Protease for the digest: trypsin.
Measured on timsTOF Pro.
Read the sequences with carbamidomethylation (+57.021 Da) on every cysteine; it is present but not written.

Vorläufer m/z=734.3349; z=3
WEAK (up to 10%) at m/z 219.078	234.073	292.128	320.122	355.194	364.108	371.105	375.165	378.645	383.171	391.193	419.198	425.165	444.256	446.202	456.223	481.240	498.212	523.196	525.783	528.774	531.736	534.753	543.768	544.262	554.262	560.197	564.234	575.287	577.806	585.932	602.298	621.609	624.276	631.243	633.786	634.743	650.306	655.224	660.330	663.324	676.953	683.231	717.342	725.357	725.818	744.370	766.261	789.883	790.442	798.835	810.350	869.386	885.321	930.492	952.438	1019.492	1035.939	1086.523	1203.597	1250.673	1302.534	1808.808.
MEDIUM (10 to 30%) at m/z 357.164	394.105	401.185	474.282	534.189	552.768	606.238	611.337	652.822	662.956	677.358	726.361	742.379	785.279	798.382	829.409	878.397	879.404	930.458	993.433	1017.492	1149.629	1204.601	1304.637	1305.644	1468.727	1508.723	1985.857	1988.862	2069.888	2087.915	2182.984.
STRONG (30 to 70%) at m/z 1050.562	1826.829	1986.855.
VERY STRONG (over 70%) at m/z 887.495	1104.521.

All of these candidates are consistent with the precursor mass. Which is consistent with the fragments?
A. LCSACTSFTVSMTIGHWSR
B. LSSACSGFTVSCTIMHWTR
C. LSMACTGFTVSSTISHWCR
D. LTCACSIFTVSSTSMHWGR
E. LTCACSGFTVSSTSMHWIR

E, namely LTCACSGFTVSSTSMHWIR. Matched b and y fragment ions: 2 for A, 5 for B, 1 for C, 9 for D and 22 for E.

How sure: 0.99
Identified fragments: internal SGF 292.128; b(3)-H2O 357.164; b(3) 375.165; b(4) 446.202; y(3) 474.282; y(9)-H2O 2+ 543.768; y(9) 2+ 552.768; y(10) 2+ 602.298; b(5) 606.238; y(4) 611.337; y(11) 2+ 652.822; y(17) 3+ 662.956; y(12)-H2O 2+ 717.342; y(5)-NH3 725.357; y(12) 2+ 726.361; y(5) 742.379; y(14) 2+ 798.382; y(6) 829.409; y(15)-H2O 2+ 869.386; y(15) 2+ 878.397; y(7) 930.458; y(8) 1017.492; y(18)-NH3 2+ 1035.939; y(9)-H2O 1086.523; y(9) 1104.521; y(10) 1203.597; y(11) 1304.637; y(11) 13C 1305.644; y(13) 1508.723; y(16)-H2O 1808.808; y(16) 1826.829; y(17) 1986.855; y(18)-H2O 2069.888; y(18) 2087.915
Probable second peptide in the scan: M(+15.99)ATVYPLPIYER (2+, m/z 734.88): b(2) 219.078; b(4) 419.198; y(5) 677.358; y(6) 790.442; y(7) 887.495; y(8) 1050.562; y(9) 1149.629; y(10) 1250.673